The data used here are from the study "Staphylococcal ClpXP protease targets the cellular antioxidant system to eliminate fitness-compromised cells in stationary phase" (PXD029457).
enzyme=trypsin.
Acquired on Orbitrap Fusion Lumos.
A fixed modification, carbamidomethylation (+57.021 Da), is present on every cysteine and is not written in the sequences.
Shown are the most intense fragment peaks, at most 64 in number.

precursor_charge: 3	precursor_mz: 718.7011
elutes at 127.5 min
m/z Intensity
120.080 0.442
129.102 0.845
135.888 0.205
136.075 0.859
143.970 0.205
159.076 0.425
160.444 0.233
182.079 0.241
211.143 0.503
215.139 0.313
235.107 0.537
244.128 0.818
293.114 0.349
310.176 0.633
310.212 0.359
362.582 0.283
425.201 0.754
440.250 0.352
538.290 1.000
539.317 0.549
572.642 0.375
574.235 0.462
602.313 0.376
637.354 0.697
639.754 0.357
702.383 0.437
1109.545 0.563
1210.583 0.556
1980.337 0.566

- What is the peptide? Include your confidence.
  TGAPLVYELTDDLEVIDKY, 99%

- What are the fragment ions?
  immonium Y = 136.075 | b2 = 159.076 | y1 = 182.079 | internal PL = 211.143 | internal LT = 215.139 | internal DK = 244.128 | internal YE = 293.114 | y2 = 310.176 | internal PLV = 310.212 | y3 = 425.201 | b5 = 440.250 | y4 = 538.290 | b6 = 539.317 | y5 = 637.354 | b7 = 702.383 | y9 = 1109.545 | y10 = 1210.583

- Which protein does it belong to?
  2,3-bisphosphoglycerate-dependent phosphoglycerate mutase (gpmA, P65708), residues 208 to 226.

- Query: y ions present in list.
  y1, y2, y3, y4, y5, y9 and y10.